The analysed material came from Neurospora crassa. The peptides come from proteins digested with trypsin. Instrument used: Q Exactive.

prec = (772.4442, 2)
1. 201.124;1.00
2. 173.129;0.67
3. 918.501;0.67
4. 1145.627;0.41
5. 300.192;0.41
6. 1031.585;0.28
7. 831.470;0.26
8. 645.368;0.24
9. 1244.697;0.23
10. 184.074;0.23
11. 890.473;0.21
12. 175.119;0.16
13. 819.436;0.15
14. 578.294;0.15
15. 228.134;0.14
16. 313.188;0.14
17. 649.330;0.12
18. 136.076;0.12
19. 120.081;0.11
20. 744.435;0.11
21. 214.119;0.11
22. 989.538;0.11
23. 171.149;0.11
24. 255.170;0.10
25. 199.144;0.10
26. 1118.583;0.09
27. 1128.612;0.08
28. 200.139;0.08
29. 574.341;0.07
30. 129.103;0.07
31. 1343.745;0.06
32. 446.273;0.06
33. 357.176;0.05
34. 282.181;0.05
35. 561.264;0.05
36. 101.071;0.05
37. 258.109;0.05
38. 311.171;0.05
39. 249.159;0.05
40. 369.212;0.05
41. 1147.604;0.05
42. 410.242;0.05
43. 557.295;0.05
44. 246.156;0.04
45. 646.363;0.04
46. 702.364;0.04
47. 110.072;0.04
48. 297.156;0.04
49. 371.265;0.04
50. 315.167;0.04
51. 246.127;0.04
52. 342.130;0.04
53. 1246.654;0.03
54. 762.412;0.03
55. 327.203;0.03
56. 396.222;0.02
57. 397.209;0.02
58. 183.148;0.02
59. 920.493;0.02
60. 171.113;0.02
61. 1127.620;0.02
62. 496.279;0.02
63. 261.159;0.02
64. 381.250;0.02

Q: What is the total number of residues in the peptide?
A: Peptide length = 15 residues.

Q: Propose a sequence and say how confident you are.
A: TVVVNLSSVAQSLAR 99%

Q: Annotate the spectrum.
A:
- 201.12: b2
- 173.13: a2
- 918.50: y9
- 1145.63: y11
- 300.19: b3
- 1031.59: y10
- 831.47: y8
- 645.37: y6
- 1244.70: y12
- 175.12: y1
- 228.13: int(NL)
- 313.19: int(VVN)
- 744.44: y7
- 214.12: int(VN)
- 171.15: int(VV-CO)
- 199.14: int(VV)
- 200.14: int(NL-CO)
- 446.27: y4
- 282.18: b3-H2O
- 101.07: Imm-Q
- 246.16: y2
- 297.16: int(NLS-H2O)
- 315.17: int(NLS)
- 327.20: int(VNL)
- 171.11: int(VA)
- 1127.62: y11-H2O
- 496.28: b5-NH3
- 381.25: b4-H2O

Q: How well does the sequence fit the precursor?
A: Referenced to the computed m/z of 772.4438, the error is +0.6 ppm.

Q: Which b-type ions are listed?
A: b2 and b3.

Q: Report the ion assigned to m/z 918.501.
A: Identity of m/z 918.501: y9 - the last 9 residues (SSVAQSLAR), charge 1+.